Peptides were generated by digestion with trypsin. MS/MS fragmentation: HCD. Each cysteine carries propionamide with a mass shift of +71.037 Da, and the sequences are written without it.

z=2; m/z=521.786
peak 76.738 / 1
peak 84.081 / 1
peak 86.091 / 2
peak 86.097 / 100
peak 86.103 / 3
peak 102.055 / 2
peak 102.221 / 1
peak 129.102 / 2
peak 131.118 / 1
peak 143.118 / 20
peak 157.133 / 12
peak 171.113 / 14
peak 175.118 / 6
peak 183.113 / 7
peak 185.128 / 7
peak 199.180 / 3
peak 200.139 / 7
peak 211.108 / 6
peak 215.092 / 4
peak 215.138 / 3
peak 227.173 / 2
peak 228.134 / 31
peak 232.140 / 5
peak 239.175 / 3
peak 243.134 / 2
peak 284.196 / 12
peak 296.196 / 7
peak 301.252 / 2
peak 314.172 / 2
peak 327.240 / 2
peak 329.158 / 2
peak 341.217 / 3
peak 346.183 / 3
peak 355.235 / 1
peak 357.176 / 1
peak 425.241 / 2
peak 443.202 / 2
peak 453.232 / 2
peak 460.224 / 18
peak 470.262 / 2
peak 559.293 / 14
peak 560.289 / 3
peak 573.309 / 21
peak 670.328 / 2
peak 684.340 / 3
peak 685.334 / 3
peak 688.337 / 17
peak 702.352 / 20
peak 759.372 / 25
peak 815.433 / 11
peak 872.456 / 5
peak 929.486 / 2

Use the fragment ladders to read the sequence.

With a charge of 2+, the precursor at m/z 521.786 amounts to 1041.557 Da as a neutral molecule.

y ions: C-terminus first, starting mass water plus a proton (19.018):
y1 175.118: +156.100 = R
y2 232.140: +57.022 = G
y3 346.183: +114.043 = N
y4 460.224: +114.041 = N
y5 559.293: +99.069 = V
y6 688.337: +129.044 = E
y7 759.372: +71.035 = A
y8 872.456: +113.084 = L/I
Delta (MH+ - last y): 170.11 = possibly A + V, or G + L/I (order not shown)

b-ion series, N-terminus onward, starting at 1.007 (a proton):
b2 171.113: +170.106 = possibly A + V, or G + L/I (order not shown)
b3 284.196: +113.083 = L/I
b4 355.235: +71.039 = A

What the steps support is {170.106}LAEVNNGR; they leave the rest open. Mass does not tell L from I, so L stands for either.

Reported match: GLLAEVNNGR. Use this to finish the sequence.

Gap 170.106 -> GL (170.106)
The peptide's calculated mass is 1041.557 Da.

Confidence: very high
Peaks accounted for: 86.097 = imm. L/I, 102.055 = imm. E, 143.118 = a2+, 157.133 = int(LA-CO), 171.113 = b2+, 175.118 = y1+, 185.128 = int(LA), 199.180 = int(LL-CO), 227.173 = int(LL), 232.140 = y2+, 284.196 = b3+, 314.172 = int(LAE), 327.240 = a4+, 329.158 = y3-NH3+, 346.183 = y3+, 355.235 = b4+, 443.202 = y4-NH3+, 460.224 = y4+, 559.293 = y5+, 670.328 = y6-H2O+, 688.337 = y6+, 759.372 = y7+, 872.456 = y8+